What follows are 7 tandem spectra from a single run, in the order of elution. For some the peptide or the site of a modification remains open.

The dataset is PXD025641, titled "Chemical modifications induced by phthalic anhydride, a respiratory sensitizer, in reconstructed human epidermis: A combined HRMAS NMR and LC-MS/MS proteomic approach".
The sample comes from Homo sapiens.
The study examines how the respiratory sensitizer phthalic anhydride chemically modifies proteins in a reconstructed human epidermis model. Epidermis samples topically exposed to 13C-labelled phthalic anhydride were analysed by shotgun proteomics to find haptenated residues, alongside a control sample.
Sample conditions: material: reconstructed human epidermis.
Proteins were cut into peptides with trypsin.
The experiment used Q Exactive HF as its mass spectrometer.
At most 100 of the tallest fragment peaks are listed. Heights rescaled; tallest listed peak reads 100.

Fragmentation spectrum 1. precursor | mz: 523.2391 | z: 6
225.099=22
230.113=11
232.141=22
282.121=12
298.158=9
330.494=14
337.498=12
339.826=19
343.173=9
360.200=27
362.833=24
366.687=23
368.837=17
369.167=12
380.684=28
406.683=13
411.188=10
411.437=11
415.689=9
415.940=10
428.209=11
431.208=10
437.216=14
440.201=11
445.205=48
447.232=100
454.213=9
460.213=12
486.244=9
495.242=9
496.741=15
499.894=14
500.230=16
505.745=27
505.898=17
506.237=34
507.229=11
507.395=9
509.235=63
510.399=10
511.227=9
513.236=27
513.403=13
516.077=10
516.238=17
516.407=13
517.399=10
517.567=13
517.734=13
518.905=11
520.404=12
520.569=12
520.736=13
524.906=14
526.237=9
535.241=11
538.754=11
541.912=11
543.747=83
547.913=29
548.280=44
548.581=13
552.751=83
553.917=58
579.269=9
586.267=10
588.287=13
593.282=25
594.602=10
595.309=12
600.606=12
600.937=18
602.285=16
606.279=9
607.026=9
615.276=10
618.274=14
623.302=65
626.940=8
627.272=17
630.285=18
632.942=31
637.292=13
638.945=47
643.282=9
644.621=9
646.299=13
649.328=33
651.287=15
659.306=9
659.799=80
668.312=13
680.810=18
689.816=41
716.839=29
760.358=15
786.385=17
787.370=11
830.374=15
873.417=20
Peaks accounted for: {"232.141": "y2 +GR", "360.200": "y3 +Q", "447.232": "y4 +S", "548.280": "y5 +T", "649.328": "y6 +T", "786.385": "y7 +H", "873.417": "y8 +S", "437.216": "y8^2", "505.745": "y9^2 +H", "337.498": "y9^3", "646.299": "y12^2 +GSH", "689.816": "y13^2 +S", "460.213": "y13^3", "505.898": "y14^3 +H", "524.906": "y15^3 +G", "830.374": "y16^2 +S", "553.917": "y16^3", "606.279": "y17^3 +R[+0.9840]", "644.621": "y18^3 +D", "486.244": "b5", "623.302": "b6 +H", "760.358": "b7 +H", "380.684": "b7^2", "445.205": "b8^2 +E", "509.235": "b9^2 +Q", "339.826": "b9^3", "552.751": "b10^2 +S", "368.837": "b10^3", "602.285": "b11^2 +V", "659.799": "b12^2 +D", "440.201": "b12^3", "586.267": "b16^3", "615.276": "b17^3 +S", "343.173": "y3-17", "428.209": "y8-18^2", "496.741": "y9-18^2", "637.292": "y12-18^2", "680.810": "y13-18^2", "500.230": "b9-18^2", "543.747": "b10-18^2", "593.282": "b11-18^2", "651.287": "b12-17^2", "595.309": "a6", "520.404": "precursor-17^6", "225.099": "int. SH", "282.121": "int. GSH", "520.569": "precursor-17^6+i", "520.736": "precursor-17^6+2i"}
Peptide: GRQGSHHEQSVDR[+0.9840]SGHSGSHHSHTTSQGR (very likely, 85%)

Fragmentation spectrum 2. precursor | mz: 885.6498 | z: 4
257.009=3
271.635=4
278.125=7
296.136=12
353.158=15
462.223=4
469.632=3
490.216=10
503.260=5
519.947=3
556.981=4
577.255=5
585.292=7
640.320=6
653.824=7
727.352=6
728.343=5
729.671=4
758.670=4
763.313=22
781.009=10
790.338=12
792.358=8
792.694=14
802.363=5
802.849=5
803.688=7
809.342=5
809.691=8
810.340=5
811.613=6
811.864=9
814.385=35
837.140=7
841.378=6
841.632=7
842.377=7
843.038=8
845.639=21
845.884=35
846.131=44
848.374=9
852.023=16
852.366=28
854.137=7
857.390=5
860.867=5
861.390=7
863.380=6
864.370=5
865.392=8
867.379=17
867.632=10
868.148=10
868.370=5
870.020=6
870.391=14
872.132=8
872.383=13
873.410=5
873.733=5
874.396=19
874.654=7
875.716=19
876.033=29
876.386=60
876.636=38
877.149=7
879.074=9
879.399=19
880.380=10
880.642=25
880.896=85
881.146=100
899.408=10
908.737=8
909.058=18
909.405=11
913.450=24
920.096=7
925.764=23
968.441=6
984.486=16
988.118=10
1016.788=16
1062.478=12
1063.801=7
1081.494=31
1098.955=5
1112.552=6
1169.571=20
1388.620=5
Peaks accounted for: {"503.260": "y4", "640.320": "y5 +H", "727.352": "y6 +S", "814.385": "y7 +S", "913.450": "y8 +V", "984.486": "y9 +A", "1112.552": "y10 +Q", "1169.571": "y11 +G", "585.292": "y11^2", "653.824": "y12^2 +H", "899.408": "y17^2", "925.764": "y26^3", "1016.788": "y29^3 +SAD", "1062.478": "y30^3 +H", "1081.494": "y31^3 +G", "296.136": "b3 +ASH", "353.158": "b4 +G", "490.216": "b5 +H", "577.255": "b6 +S", "763.313": "b8 +AD", "802.363": "b16^2", "790.338": "b23^3", "809.342": "b24^3 +G", "852.023": "b25^3 +Q", "875.716": "b26^3 +A", "908.737": "b27^3 +V", "278.125": "b3-18", "462.223": "a5", "880.642": "precursor-18^4", "880.896": "precursor-17^4", "881.146": "precursor-17^4+i"}
Peptide: ASHGHSADSSRQSGTHHTESSSHGQAVSSHEQAR via the M+2 peak (very likely, 85%)

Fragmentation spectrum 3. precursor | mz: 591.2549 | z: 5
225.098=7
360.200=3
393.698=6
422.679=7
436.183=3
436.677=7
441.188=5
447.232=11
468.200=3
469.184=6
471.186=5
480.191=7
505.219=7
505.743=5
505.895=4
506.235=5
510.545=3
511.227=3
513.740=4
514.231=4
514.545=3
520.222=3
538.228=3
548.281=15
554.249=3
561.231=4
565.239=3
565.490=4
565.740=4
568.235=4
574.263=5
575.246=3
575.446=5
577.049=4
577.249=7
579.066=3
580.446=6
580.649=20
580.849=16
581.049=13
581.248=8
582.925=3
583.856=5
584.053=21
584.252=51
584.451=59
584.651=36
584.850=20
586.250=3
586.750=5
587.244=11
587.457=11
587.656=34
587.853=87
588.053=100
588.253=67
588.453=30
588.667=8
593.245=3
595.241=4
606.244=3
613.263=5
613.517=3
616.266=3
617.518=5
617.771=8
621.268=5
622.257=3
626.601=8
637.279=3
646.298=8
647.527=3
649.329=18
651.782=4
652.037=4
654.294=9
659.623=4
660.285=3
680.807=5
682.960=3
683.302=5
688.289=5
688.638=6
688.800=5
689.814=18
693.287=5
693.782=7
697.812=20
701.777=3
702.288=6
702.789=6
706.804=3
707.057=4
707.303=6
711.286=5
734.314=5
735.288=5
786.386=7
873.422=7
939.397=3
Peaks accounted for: no ion series assigned
Peptide: none found

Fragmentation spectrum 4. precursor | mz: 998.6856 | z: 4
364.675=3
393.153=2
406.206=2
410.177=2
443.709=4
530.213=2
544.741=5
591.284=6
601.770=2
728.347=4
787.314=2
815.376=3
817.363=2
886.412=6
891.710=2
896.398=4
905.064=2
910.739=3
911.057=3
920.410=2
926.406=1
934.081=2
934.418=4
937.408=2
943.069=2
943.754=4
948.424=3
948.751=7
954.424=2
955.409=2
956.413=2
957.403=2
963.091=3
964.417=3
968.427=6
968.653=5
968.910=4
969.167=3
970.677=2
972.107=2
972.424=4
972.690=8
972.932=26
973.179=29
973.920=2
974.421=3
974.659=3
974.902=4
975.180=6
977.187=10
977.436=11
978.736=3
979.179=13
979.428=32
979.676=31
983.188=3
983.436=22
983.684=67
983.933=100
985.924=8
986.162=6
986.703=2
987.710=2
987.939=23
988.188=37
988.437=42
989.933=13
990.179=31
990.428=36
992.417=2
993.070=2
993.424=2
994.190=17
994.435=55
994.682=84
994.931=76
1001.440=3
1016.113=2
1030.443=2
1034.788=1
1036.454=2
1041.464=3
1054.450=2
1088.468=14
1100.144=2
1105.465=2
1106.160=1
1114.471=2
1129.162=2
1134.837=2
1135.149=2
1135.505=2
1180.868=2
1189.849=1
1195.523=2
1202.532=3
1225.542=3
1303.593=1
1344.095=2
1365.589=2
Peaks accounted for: {"406.206": "y4", "591.284": "y6 +GQ", "728.347": "y7 +H", "364.675": "y7^2", "815.376": "y8 +S", "886.412": "y9 +A", "443.709": "y9^2", "1001.440": "y10 +D", "1088.468": "y11 +S", "544.741": "y11^2", "972.424": "y19^2", "1365.589": "y27^2", "410.177": "b4", "1105.465": "b10", "968.427": "b27^3", "983.436": "y10-18", "920.410": "y18-17^2", "393.153": "b4-17", "530.213": "b5-17", "787.314": "b7-17", "994.190": "precursor-17^4", "972.932": "y19^2+i", "994.435": "precursor-17^4+i", "994.682": "precursor-17^4+2i", "994.931": "precursor-17^4+3i"}
Peptide: QGSHHEQSVDRSGHSGSHHSHTTSQ[+0.9840]GRSDASHGQSGSR via the M+1 peak (likely, 65%) or QGSHHEQSVDRSGHSGSHHSHTTSQGRSDASHGQSGSR via the M+2 peak (long shot, 15%)
The extra dalton could be deamidation or an isotope peak.

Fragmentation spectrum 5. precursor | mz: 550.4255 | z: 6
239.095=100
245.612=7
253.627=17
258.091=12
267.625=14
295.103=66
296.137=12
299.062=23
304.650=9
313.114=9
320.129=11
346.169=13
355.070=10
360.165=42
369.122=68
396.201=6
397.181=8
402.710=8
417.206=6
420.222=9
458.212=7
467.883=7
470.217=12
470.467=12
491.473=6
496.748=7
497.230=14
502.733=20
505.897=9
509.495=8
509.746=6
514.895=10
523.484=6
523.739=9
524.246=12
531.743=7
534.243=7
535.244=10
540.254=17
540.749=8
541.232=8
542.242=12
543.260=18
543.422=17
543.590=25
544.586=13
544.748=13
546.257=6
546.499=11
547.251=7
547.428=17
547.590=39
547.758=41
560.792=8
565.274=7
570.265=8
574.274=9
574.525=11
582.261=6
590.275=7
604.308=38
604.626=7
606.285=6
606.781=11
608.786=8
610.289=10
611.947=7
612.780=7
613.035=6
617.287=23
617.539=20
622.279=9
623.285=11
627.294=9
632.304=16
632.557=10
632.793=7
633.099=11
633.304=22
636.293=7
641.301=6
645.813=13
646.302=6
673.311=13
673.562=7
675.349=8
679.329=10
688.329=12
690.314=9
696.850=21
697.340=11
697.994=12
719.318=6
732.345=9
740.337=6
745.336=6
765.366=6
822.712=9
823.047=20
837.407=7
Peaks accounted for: {"560.792": "y10^2", "604.308": "y11^2 +S", "696.850": "y13^2 +GQ", "765.366": "y14^2 +H", "837.407": "y16^2 +SG", "633.304": "y18^3 +SH", "697.994": "y20^3 +GH", "822.712": "y24^3", "296.137": "b3 +HGT", "397.181": "b4 +T", "534.243": "b5 +H", "267.625": "b5^2", "719.318": "b7 +GQ", "360.165": "b7^2", "502.733": "b10^2 +IGD", "542.242": "b16^3", "417.206": "y4-17", "688.329": "y13-17^2", "544.748": "b11-17^2", "623.285": "b13-18^2", "547.428": "precursor-18^6", "547.590": "precursor-17^6", "547.758": "precursor-17^6+i", "823.047": "y24^3+i"}
Peptide: HGTTHGQIGDTTGHSHSGHGQSTQR[+0.9840]GSRTTGR (toss-up, 45%) or HGTTHGQIGDTTGHSHSGHGQSTQRGSR[+0.9840]TTGR (long shot, 20%) or HGTTHGQIGDTTGHSHSGHGQSTQ[+0.9840]RGSRTTGR (long shot, 15%)
These differ only in where the modification sits.

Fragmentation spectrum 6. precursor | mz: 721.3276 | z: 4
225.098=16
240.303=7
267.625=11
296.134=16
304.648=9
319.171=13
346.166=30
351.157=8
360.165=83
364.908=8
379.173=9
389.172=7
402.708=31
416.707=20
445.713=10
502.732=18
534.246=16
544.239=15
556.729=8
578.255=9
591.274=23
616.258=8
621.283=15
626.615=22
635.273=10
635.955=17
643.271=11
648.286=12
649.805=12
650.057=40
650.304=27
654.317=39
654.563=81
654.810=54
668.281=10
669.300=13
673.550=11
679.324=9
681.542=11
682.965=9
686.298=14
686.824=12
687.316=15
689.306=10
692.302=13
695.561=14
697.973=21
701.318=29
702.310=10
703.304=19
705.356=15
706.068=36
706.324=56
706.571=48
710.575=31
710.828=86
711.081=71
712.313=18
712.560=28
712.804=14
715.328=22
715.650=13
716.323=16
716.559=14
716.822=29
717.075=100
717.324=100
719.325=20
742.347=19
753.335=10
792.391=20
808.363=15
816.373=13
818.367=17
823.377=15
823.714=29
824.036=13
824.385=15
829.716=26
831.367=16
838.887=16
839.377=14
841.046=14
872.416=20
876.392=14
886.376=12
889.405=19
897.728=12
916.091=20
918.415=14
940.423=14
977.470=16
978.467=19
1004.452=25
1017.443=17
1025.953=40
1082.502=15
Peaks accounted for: {"319.171": "y3 +GSR", "705.356": "y6 +TQR[+0.9840]", "792.391": "y7 +S", "977.470": "y9 +GQ", "838.887": "y16^2", "889.405": "y17^2 +T", "1025.953": "y20^2 +GDT", "1082.502": "y21^2 +I", "296.134": "b3 +HGT", "534.246": "b5 +TH", "267.625": "b5^2", "591.274": "b6 +G", "719.325": "b7 +Q", "360.165": "b7^2", "416.707": "b8^2 +I", "1004.452": "b10 +GD", "502.732": "b10^2", "635.955": "b19^3", "621.283": "y12-17^2", "1017.443": "y20-17^2", "379.173": "b4-18", "701.318": "b7-18", "351.157": "b7-18^2", "872.416": "b9-17", "544.239": "b11-18^2", "692.302": "b14-17^2", "876.392": "b18-17^2", "716.822": "precursor-18^4", "717.075": "precursor-17^4", "717.324": "precursor-17^4+i"}
Peptide: HGTTHGQIGDTTGHSHSGHGQSTQR[+0.9840]GSR (toss-up, 50%) or HGTTHGQIGDTTGHSHSGHGQSTQ[+0.9840]RGSR (long shot, 25%) or HGTTHGQIGDTTGHSHSGHGQ[+0.9840]STQRGSR (long shot, 10%)
These differ only in where the modification sits.

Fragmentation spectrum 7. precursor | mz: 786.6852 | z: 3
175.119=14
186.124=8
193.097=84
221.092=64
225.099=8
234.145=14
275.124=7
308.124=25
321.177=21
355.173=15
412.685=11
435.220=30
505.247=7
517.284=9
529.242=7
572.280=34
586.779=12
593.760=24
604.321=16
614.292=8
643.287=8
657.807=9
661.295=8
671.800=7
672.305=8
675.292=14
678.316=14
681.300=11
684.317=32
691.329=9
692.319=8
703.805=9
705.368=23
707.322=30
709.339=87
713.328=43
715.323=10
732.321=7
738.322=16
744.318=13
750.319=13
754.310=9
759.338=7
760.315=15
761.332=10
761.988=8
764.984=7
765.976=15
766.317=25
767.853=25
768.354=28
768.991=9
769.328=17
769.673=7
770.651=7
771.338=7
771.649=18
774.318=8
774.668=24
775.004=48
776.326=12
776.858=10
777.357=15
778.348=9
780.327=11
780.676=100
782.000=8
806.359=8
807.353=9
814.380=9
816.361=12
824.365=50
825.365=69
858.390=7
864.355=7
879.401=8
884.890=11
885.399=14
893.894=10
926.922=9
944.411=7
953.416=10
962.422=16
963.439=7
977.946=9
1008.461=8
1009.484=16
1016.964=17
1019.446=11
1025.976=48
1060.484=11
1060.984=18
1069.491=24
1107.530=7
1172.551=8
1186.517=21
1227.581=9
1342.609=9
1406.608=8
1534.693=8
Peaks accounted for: {"234.145": "y2 +SK", "321.177": "y3 +S", "435.220": "y4 +N", "572.280": "y5 +H", "709.339": "y6 +H", "355.173": "y6^2", "824.365": "y7 +N[+0.9840]", "412.685": "y7^2", "1009.484": "y9 +GK", "505.247": "y9^2", "1172.551": "y10 +Y", "586.779": "y10^2", "858.390": "y14^2", "926.922": "y15^2 +H", "1025.976": "y17^2 +PT", "684.317": "y17^3", "1069.491": "y18^2 +S", "713.328": "y18^3", "221.092": "b2 +GY", "308.124": "b3 +S", "643.287": "b6 +PTH", "529.242": "b9^2 +REE", "1186.517": "b10 +E", "593.760": "b10^2", "675.292": "b11^2 +Y", "1406.608": "b12 +G", "703.805": "b12^2", "1534.693": "b13 +K", "767.853": "b13^2", "825.365": "b14^2 +N[+0.9840]", "893.894": "b15^2 +H", "962.422": "b16^2 +H", "1019.446": "b17^2 +N", "691.329": "y6-18", "692.319": "y6-17", "806.359": "y7-18", "771.338": "y13-18^2", "1016.964": "y17-18^2", "1060.484": "y18-18^2", "1060.984": "y18-17^2", "759.338": "b13-17^2", "816.361": "b14-18^2", "884.890": "b15-18^2", "953.416": "b16-18^2", "193.097": "a2", "186.124": "int. GK", "275.124": "int. HH", "768.354": "b13^2+i", "885.399": "b15-18^2+i"}
Peptide: GYSPTHREEEYGKN[+0.9840]HHNSSK (near certain, 99%)